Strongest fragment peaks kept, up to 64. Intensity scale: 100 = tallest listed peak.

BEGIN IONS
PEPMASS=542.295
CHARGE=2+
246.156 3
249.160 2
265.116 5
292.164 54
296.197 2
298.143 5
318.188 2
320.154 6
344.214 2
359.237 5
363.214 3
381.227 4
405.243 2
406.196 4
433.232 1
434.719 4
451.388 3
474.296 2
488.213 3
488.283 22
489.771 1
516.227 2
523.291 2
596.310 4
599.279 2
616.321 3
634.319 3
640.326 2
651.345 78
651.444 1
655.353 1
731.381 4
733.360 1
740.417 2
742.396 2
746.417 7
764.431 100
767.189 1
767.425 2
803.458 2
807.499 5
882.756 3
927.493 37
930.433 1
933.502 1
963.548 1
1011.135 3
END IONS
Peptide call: unknown

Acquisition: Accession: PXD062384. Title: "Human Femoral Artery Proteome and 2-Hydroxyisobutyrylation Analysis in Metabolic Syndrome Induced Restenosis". The biological material was derived from Homo sapiens. Digested with trypsin. Analysis was carried out on timsTOF Pro. Peaks come from MaxQuant's processed lists, in which most multiply charged fragments are given as 1+.